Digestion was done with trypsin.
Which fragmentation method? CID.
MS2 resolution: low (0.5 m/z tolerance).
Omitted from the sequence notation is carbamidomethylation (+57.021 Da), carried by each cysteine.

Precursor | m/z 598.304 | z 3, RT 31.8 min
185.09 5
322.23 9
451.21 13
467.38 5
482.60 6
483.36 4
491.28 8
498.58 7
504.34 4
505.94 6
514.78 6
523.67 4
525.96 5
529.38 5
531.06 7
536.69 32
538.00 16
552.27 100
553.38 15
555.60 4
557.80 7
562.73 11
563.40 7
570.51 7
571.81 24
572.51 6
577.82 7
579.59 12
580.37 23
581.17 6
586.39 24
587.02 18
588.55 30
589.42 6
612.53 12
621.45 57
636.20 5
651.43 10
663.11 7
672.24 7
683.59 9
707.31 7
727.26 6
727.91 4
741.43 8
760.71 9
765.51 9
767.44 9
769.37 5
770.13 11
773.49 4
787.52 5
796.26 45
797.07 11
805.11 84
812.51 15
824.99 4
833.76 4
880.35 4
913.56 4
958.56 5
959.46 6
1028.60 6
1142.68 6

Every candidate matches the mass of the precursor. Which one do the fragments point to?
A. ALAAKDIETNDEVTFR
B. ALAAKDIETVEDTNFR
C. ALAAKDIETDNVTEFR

Answer: C

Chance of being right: 0.99
Assignments: 322.23 -> y2; 451.21 -> y3; 552.27 -> y4; 651.43 -> y5; 765.51 -> y6; 880.35 -> y7; 491.28 -> y8++; 769.37 -> y13++; 805.11 -> y14++; 185.09 -> b2; 570.51 -> b6; 683.59 -> b7; 812.51 -> b8; 913.56 -> b9; 1028.60 -> b10; 514.78 -> b10++; 1142.68 -> b11; 571.81 -> b11++; 621.45 -> b12++; 760.71 -> y13-H2O++; 612.53 -> y10++ or b12-H2O++